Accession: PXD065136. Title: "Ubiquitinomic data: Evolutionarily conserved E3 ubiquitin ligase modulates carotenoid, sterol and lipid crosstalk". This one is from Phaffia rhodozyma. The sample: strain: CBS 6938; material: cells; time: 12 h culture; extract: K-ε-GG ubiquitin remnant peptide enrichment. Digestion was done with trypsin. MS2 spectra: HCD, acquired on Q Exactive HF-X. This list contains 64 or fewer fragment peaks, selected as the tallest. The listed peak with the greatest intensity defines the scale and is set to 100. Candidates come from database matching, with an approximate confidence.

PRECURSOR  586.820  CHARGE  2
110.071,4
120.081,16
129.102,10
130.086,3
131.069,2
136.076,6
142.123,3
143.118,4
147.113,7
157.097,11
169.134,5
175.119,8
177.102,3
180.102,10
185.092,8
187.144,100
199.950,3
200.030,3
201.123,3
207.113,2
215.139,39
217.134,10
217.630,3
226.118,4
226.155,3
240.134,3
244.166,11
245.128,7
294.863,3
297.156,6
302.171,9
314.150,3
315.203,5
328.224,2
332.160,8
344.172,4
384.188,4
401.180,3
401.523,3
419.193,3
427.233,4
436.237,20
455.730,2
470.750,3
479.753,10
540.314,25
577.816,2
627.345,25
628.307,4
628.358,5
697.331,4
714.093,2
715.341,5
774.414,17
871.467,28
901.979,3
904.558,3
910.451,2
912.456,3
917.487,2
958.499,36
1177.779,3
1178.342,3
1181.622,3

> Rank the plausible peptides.
TISPFSPQAPK
Est. probability: 99%

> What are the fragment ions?
imm F = 120.08 | y1-H2O = 129.10 | y1-NH3 = 130.09 | y1 = 147.11 | int(SP-CO) = 157.10 | int(SP) = 185.09 | a2 = 187.14 | int(IS) = 201.12 | b2 = 215.14 | int(PF-CO) = 217.13 | int(PQ) = 226.12 | y2-H2O = 226.16 | y2 = 244.17 | int(PF) = 245.13 | int(PQA) = 297.16 | b3 = 302.17 | int(SPF-H2O) = 314.15 | y3 = 315.20 | int(SPF) = 332.16 | int(SPQA) = 384.19 | int(SPFS) = 419.19 | y8-H2O++ = 427.23 | y8++ = 436.24 | y9-H2O++ = 470.75 | y9++ = 479.75 | y5 = 540.31 | prec-H2O++ = 577.82 | y6 = 627.35 | int(PFSPQA) = 628.31 | y7 = 774.41 | y8 = 871.47 | y9 = 958.50

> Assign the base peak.
The m/z 187.144 peak is a2, meaning the first 2 residues (TI), charge 1+, minus CO.

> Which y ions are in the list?
y1, y2, y3, y5, y6, y7, y8 and y9.